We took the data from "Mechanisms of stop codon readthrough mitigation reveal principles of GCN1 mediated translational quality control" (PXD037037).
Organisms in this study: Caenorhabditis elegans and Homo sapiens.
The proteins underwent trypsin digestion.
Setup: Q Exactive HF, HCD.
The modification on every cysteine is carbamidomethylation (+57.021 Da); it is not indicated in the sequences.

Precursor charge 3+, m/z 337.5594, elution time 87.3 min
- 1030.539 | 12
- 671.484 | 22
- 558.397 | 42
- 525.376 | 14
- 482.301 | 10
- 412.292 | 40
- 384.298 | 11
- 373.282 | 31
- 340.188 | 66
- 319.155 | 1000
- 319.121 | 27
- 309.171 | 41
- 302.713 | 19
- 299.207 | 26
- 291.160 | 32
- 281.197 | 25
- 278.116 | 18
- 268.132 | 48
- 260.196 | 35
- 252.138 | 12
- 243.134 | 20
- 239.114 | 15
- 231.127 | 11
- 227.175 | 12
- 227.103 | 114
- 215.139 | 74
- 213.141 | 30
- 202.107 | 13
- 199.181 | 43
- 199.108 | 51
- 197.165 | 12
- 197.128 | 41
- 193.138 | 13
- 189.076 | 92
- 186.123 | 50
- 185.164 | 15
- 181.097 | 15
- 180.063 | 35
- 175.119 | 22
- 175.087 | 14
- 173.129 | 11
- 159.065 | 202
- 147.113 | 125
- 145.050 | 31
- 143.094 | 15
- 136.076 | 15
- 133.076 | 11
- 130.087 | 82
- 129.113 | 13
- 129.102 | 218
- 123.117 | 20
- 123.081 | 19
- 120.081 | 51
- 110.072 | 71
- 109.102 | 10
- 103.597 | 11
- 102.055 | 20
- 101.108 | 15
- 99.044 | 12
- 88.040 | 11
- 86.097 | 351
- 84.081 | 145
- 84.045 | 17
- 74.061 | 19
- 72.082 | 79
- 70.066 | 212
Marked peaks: {"147.11": "y1", "74.06": "y1++", "260.20": "y2", "373.28": "y3", "558.40": "y5", "671.48": "y6", "227.10": "b2", "340.19": "b3", "129.10": "y1-H2O", "130.09": "y1-NH3", "199.11": "a2", "299.21": "int IGK", "412.29": "int IIGK", "70.07": "Imm-P", "84.05": "Imm-E-H2O", "84.08": "Imm-K-NH3", "86.10": "Imm-L/I", "101.11": "Imm-K", "102.06": "Imm-E"}
Peptide matches: {"PEIIGKLLK": "98%"}
Calculated monoisotopic mass: 1009.6536 Da
Backbone bonds with an ion: 6 of 8
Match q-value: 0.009
From protein: Small ribosomal subunit protein eS7 (rps-7, Q23312)
Observed mass: 1009.656 Da